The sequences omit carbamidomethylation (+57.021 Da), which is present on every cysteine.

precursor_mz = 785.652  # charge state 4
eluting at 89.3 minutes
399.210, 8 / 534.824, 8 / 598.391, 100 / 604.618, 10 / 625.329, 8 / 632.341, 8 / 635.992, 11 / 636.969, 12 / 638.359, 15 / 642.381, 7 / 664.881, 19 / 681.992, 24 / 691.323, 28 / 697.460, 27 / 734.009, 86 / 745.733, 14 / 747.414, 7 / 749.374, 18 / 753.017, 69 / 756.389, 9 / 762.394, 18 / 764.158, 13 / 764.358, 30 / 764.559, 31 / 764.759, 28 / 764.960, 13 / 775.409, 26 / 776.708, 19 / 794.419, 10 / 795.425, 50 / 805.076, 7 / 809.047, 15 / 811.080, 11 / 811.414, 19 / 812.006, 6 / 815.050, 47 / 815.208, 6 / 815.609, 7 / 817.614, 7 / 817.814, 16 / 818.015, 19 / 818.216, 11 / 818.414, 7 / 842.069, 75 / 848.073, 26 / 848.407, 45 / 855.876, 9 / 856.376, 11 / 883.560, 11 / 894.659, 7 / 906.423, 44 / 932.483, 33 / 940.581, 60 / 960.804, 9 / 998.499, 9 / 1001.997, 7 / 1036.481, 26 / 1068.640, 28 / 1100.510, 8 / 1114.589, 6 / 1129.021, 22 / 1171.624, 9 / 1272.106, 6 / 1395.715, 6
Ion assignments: 598.391 (y5), 697.460 (y6 +V), 883.560 (y8 +VS), 940.581 (y9 +G), 1068.640 (y10 +Q), 534.824 (y10 2+), 664.881 (y12 2+ +PY), 906.423 (b15 2+), 604.618 (b15 3+), 636.969 (b16 3+ +P), 1036.481 (b17 2+ +Y), 691.323 (b17 3+), 1100.510 (b18 2+ +Q), 734.009 (b18 3+), 1129.021 (b19 2+ +G), 753.017 (b19 3+), 815.050 (b21 3+ +VS), 848.073 (b22 3+ +V), 960.804 (b25 3+ +PLQ), 998.499 (b26 3+ +L), 848.407 (b22 3+ 13C)
Potential peptides:
- LRQQAHREESSPDYNPYQGVSVPLQLK [90%]
Calculated mass: 3138.5847 Da; Share of listed intensity explained: 51%; Cleavages seen: 9 of 26; Protein: Secretogranin-2 (Scg2, Q03517); Taxon: Mus musculus

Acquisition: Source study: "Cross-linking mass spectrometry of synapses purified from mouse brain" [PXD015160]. The biological source of the sample is Mus musculus. Sample conditions: material: hippocampal synaptosomes; treatment: DSSO cross-linking. Enzyme: trypsin. Fragmentation: CID; instrument: LTQ Orbitrap.